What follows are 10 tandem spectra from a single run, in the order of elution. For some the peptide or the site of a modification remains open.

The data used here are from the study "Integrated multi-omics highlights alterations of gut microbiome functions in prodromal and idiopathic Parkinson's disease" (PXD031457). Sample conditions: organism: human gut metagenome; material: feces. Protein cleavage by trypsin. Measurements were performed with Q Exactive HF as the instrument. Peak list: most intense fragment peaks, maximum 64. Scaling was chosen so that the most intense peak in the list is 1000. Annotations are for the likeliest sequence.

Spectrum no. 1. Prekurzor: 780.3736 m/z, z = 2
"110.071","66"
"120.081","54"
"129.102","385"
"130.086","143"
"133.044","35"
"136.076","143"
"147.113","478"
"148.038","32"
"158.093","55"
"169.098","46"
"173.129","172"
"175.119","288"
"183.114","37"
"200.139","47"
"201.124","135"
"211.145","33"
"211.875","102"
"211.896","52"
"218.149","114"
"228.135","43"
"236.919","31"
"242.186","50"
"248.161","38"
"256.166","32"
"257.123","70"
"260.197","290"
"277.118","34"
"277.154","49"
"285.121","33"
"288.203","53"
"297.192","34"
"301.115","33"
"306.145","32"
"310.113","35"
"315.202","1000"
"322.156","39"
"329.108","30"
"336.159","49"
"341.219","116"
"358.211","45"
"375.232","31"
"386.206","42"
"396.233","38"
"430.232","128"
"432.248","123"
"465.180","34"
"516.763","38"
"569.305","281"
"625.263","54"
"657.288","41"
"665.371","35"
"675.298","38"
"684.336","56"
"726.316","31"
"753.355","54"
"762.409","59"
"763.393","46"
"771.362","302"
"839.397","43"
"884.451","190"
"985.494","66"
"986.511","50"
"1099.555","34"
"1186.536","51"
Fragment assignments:
m/z 147.113: y1
m/z 129.102: y1-H2O
m/z 771.362: y7
m/z 260.197: y2
m/z 569.305: y5
m/z 884.451: y8
m/z 173.129: a2
m/z 130.086: y1-NH3
m/z 201.124: b2
m/z 432.248: y4
m/z 110.071: imm(H)
m/z 985.494: y9
m/z 684.336: y6
m/z 753.355: y7-H2O
m/z 242.186: y2-H2O
m/z 657.288: b7-H2O
m/z 675.298: b7
m/z 183.114: b2-H2O
m/z 310.113: internal DHG
m/z 1099.555: y10
Best hit: ISN(+0.98)GSNTLSDHGDLK at M+1
Confidence: fairly high
Not ruled out: none close
Formula: C63H103N19O27 | Bond coverage: 10 of 14 | Residues whose order the peaks leave open: I1-S2, N3-S5, G12-D13

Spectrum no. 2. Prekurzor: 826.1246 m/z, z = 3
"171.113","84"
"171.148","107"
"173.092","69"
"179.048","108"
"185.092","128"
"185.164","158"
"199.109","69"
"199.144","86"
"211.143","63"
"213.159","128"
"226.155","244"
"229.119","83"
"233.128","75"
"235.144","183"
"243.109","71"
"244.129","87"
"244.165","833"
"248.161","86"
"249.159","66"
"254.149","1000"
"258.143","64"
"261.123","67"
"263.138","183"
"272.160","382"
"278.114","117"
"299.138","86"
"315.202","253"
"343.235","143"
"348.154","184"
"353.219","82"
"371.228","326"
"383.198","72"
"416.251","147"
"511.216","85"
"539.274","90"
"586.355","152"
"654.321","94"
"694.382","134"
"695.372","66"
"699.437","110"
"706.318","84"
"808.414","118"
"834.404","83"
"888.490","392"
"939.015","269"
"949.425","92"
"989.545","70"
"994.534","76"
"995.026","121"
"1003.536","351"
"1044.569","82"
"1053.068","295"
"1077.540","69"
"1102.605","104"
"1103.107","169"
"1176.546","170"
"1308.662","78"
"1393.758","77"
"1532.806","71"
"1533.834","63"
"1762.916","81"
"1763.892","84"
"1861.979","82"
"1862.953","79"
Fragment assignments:
m/z 254.149: b3-H2O
m/z 244.165: y2
m/z 888.490: y17++
m/z 272.160: b3
m/z 1003.536: y19++
m/z 371.228: b4
m/z 1053.068: y20++
m/z 939.015: y18++
m/z 315.202: y3
m/z 226.155: y2-H2O
m/z 1103.107: y21++ M+1
m/z 185.164: internal IV-CO
m/z 586.355: y6
m/z 416.251: y4
m/z 343.235: a4
m/z 213.159: internal IV
m/z 995.026: y19-NH3++
m/z 699.437: y7
m/z 171.148: internal VV-CO
m/z 1102.605: y21++
m/z 199.144: internal VV
m/z 171.113: internal LG
m/z 229.119: internal VE
m/z 353.219: b4-H2O
m/z 994.534: y19-H2O++
m/z 243.109: internal QN
m/z 199.109: internal TP
m/z 173.092: internal TA
Best hit: GTIVVETPERPAGQQNVLGLTAPK at M+1
Confidence: fairly high
Not ruled out: none close
Formula: C108H183N31O35 | Bond coverage: 10 of 23 | Residues whose order the peaks leave open: G1-I3, P8-V17, G19-L20, P23-K24

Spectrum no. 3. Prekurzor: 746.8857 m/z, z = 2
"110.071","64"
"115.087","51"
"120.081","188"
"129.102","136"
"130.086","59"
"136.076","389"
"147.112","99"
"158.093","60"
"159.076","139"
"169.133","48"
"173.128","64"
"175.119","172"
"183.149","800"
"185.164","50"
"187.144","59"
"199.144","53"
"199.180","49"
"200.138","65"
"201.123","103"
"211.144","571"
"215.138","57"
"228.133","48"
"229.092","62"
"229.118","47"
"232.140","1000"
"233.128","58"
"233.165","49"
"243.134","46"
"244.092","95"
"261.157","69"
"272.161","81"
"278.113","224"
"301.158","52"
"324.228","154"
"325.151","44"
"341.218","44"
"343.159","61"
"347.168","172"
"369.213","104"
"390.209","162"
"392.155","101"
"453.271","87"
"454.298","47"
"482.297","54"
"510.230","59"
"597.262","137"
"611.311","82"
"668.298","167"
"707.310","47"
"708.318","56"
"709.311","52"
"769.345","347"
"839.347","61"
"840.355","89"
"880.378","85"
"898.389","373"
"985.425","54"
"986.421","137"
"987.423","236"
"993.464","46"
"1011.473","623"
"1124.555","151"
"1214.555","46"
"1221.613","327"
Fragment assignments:
m/z 232.140: y2
m/z 183.149: internal LP-CO
m/z 1011.473: y9
m/z 211.144: internal LP
m/z 136.076: imm(Y)
m/z 898.389: y8
m/z 769.345: y7
m/z 1221.613: y11
m/z 175.119: y1
m/z 347.168: y3
m/z 668.298: y6
m/z 324.228: internal LPI
m/z 1124.555: y10
m/z 159.076: b2
m/z 597.262: y5
m/z 369.213: b4
m/z 453.271: internal PILE
m/z 880.378: y8-H2O
m/z 611.311: y11++
m/z 272.161: b3
m/z 158.093: y1-NH3
m/z 510.230: y4
m/z 215.138: internal LE-CO
m/z 482.297: b5
m/z 243.134: internal LE
m/z 993.464: y9-H2O
m/z 341.218: a4
Best hit: TGLPILETASYN(+0.98)GR
Confidence: high
Not ruled out: none close
Formula: C65H105N17O23 | Precursor error: -0.1 ppm | Bond coverage: 12 of 13 | Residues whose order the peaks leave open: T1-G2

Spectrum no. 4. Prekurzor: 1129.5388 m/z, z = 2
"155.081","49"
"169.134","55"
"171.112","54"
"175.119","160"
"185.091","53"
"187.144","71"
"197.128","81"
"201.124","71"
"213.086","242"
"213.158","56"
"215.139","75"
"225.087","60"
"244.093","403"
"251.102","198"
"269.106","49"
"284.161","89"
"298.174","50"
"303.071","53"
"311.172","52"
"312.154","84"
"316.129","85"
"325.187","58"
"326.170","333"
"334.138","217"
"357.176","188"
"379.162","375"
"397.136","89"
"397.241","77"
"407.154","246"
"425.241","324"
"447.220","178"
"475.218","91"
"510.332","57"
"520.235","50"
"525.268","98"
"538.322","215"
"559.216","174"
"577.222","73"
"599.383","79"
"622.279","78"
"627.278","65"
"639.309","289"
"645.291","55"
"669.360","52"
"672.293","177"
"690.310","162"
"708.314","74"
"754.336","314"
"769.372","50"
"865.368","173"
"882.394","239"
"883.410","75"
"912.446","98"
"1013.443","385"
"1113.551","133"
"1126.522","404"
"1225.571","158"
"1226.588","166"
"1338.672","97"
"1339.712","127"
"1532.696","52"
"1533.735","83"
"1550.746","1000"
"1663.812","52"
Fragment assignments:
m/z 1550.746: y13
m/z 1126.522: y9
m/z 244.093: b3
m/z 1013.443: y8
m/z 379.162: a4
m/z 326.170: internal LPD
m/z 425.241: internal PDIV
m/z 754.336: y6
m/z 639.309: y5
m/z 407.154: b4
m/z 213.086: internal PD
m/z 882.394: y7
m/z 538.322: internal PDIVL
m/z 251.102: internal YS
m/z 865.368: y7-NH3
m/z 690.310: b7-H2O
m/z 1225.571: y10
m/z 525.268: y4
m/z 1338.672: y11
m/z 1533.735: y13-NH3
m/z 197.128: internal TL-H2O
m/z 622.279: y5-NH3
m/z 215.139: internal TL
m/z 708.314: b7
m/z 577.222: b6-H2O
m/z 187.144: internal TL-CO
m/z 213.158: internal IV
m/z 185.091: internal PD-CO
m/z 669.360: internal PDIVLM
m/z 1663.812: y14
Best hit: AGDYSTLPDIVLMQDNSYQK
Confidence: high
Not ruled out: none close
Formula: C98H152N24O35S | Precursor error: +2.6 ppm | Bond coverage: 12 of 19 | Peptide ends: one end was not made by the enzyme | Residues whose order the peaks leave open: A1-D3, S5-T6, P8-D9, S17-K20

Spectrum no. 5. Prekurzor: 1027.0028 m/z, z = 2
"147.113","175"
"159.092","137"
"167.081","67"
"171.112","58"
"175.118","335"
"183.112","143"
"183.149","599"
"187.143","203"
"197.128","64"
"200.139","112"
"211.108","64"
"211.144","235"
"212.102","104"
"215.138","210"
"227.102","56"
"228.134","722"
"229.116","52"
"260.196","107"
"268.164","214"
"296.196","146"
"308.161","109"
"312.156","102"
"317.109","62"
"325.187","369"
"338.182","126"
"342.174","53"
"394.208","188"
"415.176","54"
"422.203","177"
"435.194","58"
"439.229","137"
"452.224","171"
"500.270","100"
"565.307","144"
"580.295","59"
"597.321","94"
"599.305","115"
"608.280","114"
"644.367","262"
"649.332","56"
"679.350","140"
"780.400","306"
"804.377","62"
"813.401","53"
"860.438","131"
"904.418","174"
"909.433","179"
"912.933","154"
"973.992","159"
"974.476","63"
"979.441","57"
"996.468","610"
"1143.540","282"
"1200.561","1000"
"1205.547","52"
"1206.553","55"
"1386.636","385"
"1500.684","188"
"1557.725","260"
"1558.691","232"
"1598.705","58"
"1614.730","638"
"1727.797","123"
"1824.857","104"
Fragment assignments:
m/z 1200.561: y10
m/z 228.134: b2
m/z 1614.730: y14
m/z 996.468: y8
m/z 183.149: internal PL-CO
m/z 1386.636: y11
m/z 325.187: b3
m/z 175.118: y1
m/z 780.400: y6
m/z 211.144: internal PL
m/z 268.164: internal PLG
m/z 1500.684: y12
m/z 909.433: y7
m/z 904.418: y16-NH3++
m/z 452.224: y3
m/z 912.933: y16++
m/z 565.307: y4
m/z 679.350: y5
m/z 439.229: internal PLGGN
m/z 159.092: imm(W)
m/z 338.182: y2
m/z 1727.797: y15
m/z 200.139: a2
m/z 308.161: b3-NH3
m/z 1824.857: y16
m/z 212.102: internal NP
m/z 211.108: b2-NH3
m/z 435.194: y3-NH3
m/z 171.112: internal LG
m/z 979.441: y8-NH3
m/z 649.332: b7-NH3
m/z 342.174: internal NLN
Best hit: LNPLGGNWGFSETNLNYR at M+1
Confidence: high
Not ruled out: none close
Formula: C92H134N26O28 | Bond coverage: 14 of 17 | Residues whose order the peaks leave open: L1-N2, G9-F10

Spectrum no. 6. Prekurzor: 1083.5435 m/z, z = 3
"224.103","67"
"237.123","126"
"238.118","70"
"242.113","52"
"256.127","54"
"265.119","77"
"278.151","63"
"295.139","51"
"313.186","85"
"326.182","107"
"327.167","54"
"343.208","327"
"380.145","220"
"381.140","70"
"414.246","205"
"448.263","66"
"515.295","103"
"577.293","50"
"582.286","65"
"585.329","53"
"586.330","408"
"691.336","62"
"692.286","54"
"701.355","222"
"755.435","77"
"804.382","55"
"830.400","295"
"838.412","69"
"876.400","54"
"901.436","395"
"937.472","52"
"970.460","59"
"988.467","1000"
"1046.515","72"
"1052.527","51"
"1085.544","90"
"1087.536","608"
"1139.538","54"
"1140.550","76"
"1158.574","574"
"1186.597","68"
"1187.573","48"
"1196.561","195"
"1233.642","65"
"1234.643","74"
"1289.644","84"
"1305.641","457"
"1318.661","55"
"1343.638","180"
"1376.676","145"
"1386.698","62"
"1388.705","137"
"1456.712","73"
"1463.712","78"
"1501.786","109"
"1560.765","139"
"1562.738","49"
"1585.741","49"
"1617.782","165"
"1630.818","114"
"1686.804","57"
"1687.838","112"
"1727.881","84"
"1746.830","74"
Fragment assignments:
m/z 988.467: y10
m/z 1087.536: y11
m/z 1158.574: y12
m/z 1305.641: y13
m/z 586.330: y6
m/z 901.436: y9
m/z 343.208: y3
m/z 830.400: y8
m/z 701.355: y7
m/z 414.246: y4
m/z 1617.782: y17
m/z 1376.676: y14
m/z 1560.765: y16
m/z 1388.705: b13
m/z 1630.818: b15
m/z 1687.838: b16
m/z 1501.786: b14
m/z 326.182: y3-NH3
m/z 515.295: y5
m/z 313.186: b3
m/z 1289.644: b12
m/z 1463.712: y15
m/z 1746.830: y18
m/z 1046.515: b10
m/z 238.118: internal PSA-H2O
m/z 1186.597: y24++
m/z 224.103: internal GPS-H2O
m/z 582.286: b6-H2O
m/z 970.460: y10-H2O
m/z 256.127: internal PSA
m/z 242.113: internal GPS
Best hit: AIQGTEFEGLKDVLEGPSAFAVSAEDATAPAR at M+1
Confidence: fairly high
Not ruled out: none close
Formula: C142H223N37O50 | Bond coverage: 21 of 31 | Residues whose order the peaks leave open: A1-Q3, G4-E8, G9-L10, K11-D12, P30-R32

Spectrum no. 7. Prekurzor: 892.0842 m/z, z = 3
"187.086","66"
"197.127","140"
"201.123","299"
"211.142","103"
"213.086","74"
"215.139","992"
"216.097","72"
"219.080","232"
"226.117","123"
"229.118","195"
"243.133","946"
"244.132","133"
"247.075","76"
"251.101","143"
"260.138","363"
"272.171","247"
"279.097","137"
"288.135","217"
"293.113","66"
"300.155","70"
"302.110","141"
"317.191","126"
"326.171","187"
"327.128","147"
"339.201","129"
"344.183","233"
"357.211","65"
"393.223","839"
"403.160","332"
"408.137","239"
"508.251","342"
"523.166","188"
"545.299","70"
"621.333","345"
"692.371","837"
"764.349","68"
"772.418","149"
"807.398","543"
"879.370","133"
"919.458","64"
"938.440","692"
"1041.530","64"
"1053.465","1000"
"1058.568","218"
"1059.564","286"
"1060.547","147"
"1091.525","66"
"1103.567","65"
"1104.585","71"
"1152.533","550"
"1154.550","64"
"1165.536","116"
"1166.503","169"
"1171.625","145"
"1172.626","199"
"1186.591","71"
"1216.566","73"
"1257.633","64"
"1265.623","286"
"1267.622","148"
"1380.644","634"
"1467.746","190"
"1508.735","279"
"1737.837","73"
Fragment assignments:
m/z 215.139: a2
m/z 243.133: b2
m/z 1380.644: y12
m/z 403.160: internal TWD
m/z 1265.623: y11
m/z 1508.735: y13
m/z 408.137: internal DYE
m/z 344.183: b3
m/z 523.166: internal DYED
m/z 326.171: b3-H2O
m/z 226.117: y3++
m/z 1165.536: y19++
m/z 300.155: internal ADL
m/z 357.211: internal DLK
Best hit: IETWDYEDLKDMADLEAIAEFR at M+1
Confidence: low
Not ruled out: none close

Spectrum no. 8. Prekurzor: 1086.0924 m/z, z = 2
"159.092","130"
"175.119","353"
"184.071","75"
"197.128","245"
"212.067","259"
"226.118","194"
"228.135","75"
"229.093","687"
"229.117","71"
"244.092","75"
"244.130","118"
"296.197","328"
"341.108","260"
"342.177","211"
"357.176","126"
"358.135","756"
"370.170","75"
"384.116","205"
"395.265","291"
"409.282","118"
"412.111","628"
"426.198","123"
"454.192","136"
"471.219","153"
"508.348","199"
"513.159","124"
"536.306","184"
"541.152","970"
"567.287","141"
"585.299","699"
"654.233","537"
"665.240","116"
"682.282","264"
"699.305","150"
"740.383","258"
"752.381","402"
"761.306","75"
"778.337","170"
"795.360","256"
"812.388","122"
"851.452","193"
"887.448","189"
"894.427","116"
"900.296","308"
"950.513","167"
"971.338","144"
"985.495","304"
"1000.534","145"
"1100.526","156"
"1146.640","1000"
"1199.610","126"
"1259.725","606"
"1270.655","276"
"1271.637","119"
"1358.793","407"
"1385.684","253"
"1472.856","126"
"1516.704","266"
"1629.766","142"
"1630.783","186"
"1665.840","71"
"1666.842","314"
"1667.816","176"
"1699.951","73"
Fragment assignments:
m/z 1146.640: y10
m/z 358.135: b3
m/z 229.093: b2
m/z 1259.725: y11
m/z 1358.793: y12
m/z 752.381: y6
m/z 296.197: internal PVV
m/z 395.265: internal PVVV
m/z 682.282: b6-NH3
m/z 341.108: b3-NH3
m/z 212.067: b2-NH3
m/z 795.360: b7-NH3
m/z 342.177: internal LNN
m/z 851.452: y7
m/z 536.306: y4
m/z 950.513: y8
m/z 471.219: b4
m/z 699.305: b6
m/z 454.192: b4-NH3
m/z 357.176: internal NEL
m/z 812.388: b7
m/z 409.282: internal VLPV
m/z 894.427: b8-NH3
m/z 1699.951: y15
Best hit: NNELNNLVLPVVVSEEFLK at M+1
Confidence: high
Not ruled out: none close
Formula: C98H160N24O31 | Bond coverage: 11 of 18 | Residues whose order the peaks leave open: P10-V11, S14-E15, E16-K19

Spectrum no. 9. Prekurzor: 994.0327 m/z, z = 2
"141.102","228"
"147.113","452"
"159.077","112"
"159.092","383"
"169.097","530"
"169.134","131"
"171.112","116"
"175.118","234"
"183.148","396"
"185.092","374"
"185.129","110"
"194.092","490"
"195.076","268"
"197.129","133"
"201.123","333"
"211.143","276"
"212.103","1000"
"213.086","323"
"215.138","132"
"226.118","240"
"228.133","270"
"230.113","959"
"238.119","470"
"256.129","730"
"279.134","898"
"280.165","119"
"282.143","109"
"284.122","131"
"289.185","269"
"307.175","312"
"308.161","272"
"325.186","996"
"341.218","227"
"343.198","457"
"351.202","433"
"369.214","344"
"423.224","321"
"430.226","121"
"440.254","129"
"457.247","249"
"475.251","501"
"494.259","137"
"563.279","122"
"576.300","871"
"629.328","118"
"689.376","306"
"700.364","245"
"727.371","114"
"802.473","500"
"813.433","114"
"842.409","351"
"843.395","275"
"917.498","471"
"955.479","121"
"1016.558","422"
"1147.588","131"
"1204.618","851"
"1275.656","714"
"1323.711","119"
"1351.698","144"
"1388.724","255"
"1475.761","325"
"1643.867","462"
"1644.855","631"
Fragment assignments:
m/z 212.103: b2-H2O
m/z 325.186: b3-H2O
m/z 230.113: b2
m/z 576.300: y6
m/z 1204.618: y12
m/z 256.129: internal PAS
m/z 1275.656: y13
m/z 169.097: internal PA
m/z 475.251: y5
m/z 802.473: y8
m/z 917.498: y9
m/z 238.119: internal PAS-H2O
m/z 1643.867: y17
m/z 343.198: b3
m/z 147.113: y1
m/z 1016.558: y10
m/z 183.148: internal LP-CO
m/z 369.214: internal LPAS
m/z 201.123: y2-NH3
m/z 1475.761: y15
m/z 213.086: b2-NH3
m/z 423.224: b4-NH3
m/z 689.376: y7
m/z 211.143: internal LP
m/z 289.185: y3
m/z 1388.724: y14
m/z 457.247: y5-H2O
m/z 141.102: internal PA-CO
m/z 494.259: b5-NH3
m/z 197.129: internal TL-H2O
m/z 215.138: internal TL
m/z 1147.588: y11
m/z 440.254: b4
m/z 629.328: y13-H2O++
m/z 813.433: y17-H2O++
m/z 159.077: internal AS
m/z 185.129: internal LA
Best hit: QTLPASLAGMVDLITGEAAK at M+1
Confidence: high
Not ruled out: none close
Formula: C86H148N22O29S | Bond coverage: 16 of 19 | Residues whose order the peaks leave open: Q1-T2, G16-E17

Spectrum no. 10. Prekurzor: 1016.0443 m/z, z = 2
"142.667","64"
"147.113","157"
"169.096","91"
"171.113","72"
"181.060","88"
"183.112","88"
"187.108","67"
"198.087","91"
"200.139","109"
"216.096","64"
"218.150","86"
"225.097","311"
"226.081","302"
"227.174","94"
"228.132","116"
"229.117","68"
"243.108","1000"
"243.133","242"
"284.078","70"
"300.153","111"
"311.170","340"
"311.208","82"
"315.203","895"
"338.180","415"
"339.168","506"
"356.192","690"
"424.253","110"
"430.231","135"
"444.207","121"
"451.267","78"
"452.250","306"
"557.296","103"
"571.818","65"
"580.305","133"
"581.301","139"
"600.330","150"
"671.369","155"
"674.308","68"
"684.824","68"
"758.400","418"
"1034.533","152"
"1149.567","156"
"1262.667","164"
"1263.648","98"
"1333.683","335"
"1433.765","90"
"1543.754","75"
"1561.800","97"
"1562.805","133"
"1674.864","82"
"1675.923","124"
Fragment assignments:
m/z 243.108: b2
m/z 315.203: y3
m/z 356.192: b3
m/z 339.168: b3-NH3
m/z 758.400: y8
m/z 338.180: b3-H2O
m/z 1333.683: y13
m/z 225.097: b2-H2O
m/z 452.250: b4-NH3
m/z 226.081: b2-NH3
m/z 243.133: internal IE
m/z 1262.667: y12
m/z 147.113: y1
m/z 1149.567: y11
m/z 671.369: y7
m/z 1034.533: y10
m/z 600.330: y6
m/z 581.301: b5-NH3
m/z 430.231: y4
m/z 580.305: b5-H2O
m/z 1562.805: y15 M+1
m/z 228.132: internal NI
m/z 300.153: internal EVA
m/z 200.139: y2-H2O
m/z 1561.800: y15
m/z 227.174: internal II
m/z 169.096: internal PA
m/z 198.087: internal SAG-H2O
m/z 218.150: y2
m/z 1674.864: y16
m/z 451.267: b4-H2O
m/z 171.113: internal VA
m/z 229.117: internal EV
m/z 216.096: internal SAG
Best hit: QNIIEVALDYLSAGLDPAK at M+1
Confidence: high
Not ruled out: none close
Formula: C91H148N22O30 | Bond coverage: 14 of 18 | Residues whose order the peaks leave open: Q1-N2, E5-V6, Y10-L11, G14-L15